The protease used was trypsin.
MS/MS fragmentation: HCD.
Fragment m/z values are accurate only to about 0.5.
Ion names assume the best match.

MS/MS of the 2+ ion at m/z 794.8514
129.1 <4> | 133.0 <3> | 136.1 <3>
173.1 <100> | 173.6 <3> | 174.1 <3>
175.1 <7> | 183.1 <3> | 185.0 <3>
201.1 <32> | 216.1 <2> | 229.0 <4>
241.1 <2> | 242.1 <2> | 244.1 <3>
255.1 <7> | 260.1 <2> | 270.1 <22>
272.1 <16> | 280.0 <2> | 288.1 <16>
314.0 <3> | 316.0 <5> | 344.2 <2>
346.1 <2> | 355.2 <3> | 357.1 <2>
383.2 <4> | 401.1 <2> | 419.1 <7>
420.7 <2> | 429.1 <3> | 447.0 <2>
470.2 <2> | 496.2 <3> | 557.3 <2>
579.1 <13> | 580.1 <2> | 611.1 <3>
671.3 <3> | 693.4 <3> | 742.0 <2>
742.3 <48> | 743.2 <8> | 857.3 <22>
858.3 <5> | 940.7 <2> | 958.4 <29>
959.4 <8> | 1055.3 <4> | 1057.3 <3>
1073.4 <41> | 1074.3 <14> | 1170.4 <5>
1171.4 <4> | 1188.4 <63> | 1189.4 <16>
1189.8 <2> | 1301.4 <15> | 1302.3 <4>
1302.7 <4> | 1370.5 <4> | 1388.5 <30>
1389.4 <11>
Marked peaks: 175.1 -> y1+ +R | 272.1 -> y2+ +P | 419.1 -> y3+ +F | 579.1 -> y4+ +C[Carbamidomethyl] | 742.3 -> y5+ +Y | 857.3 -> y6+ +D | 429.1 -> y6++ | 958.4 -> y7+ +T | 1073.4 -> y8+ +D | 1188.4 -> y9+ +D | 1301.4 -> y10+ +L | 1388.5 -> y11+ +S | 201.1 -> b2+ +SL | 288.1 -> b3+ +S | 255.1 -> y2-NH3+ | 1055.3 -> y8-H2O+ | 1370.5 -> y11-H2O+ | 183.1 -> b2-H2O+ | 270.1 -> b3-H2O+ | 383.2 -> b4-H2O+ | 173.1 -> a2+ | 260.1 -> a3+ | 136.1 -> imm(Y) | 580.1 -> y4+ isotope | 743.2 -> y5+ isotope | 858.3 -> y6+ isotope | 959.4 -> y7+ isotope | 1074.3 -> y8+ isotope | 1189.4 -> y9+ isotope | 1302.3 -> y10+ isotope | 1389.4 -> y11+ isotope
First choice: SLSLDDTDYC[Carbamidomethyl]FPR
Match confidence: 99%
Formula: C68H101N17O25S | Mass error: +0.5 ppm | Explained intensity: 85% | Backbone bonds with an ion: 11 of 12 | Observed mass: 1587.688 Da | Residues whose order the peaks leave open: S1-L2